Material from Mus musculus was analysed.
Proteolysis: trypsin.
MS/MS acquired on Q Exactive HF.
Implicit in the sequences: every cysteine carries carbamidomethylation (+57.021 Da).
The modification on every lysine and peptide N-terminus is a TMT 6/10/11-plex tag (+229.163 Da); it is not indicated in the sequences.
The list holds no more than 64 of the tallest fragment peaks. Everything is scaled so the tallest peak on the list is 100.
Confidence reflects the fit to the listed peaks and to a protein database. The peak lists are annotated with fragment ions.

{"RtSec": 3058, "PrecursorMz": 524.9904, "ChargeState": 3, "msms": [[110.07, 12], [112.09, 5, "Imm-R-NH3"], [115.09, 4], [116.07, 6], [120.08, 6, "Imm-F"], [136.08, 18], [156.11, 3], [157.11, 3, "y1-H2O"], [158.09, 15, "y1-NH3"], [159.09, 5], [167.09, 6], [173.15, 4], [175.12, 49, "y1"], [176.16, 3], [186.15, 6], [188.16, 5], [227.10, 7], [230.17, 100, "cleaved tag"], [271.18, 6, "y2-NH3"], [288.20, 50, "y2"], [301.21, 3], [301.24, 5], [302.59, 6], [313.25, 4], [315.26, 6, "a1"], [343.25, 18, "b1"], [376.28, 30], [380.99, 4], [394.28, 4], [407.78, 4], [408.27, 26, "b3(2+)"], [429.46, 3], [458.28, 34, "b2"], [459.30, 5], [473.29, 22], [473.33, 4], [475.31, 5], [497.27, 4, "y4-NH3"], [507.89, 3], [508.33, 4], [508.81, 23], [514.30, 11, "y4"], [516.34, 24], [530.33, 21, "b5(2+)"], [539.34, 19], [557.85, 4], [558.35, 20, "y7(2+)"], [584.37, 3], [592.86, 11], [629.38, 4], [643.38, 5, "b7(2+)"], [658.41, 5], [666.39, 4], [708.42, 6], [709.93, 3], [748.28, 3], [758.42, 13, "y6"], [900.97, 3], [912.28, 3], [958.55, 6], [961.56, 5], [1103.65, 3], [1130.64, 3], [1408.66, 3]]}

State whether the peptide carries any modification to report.
No reportable modification.

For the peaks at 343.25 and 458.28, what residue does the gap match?
The two peaks differ by 115.03; this matches aspartate (D), residue mass 115.03.

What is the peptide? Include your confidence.
LDKPFPELR
Probability correct: 0.99
Close rivals: none

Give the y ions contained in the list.
y1, y2, y4, y6 and y7.

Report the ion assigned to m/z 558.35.
The annotation at m/z 558.35 is y7(2+), which stands for the last 7 residues (KPFPELR), charge 2+.

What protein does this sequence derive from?
NEDD8-activating enzyme E1 regulatory subunit (Nae1, Q8VBW6), residues 185 to 193.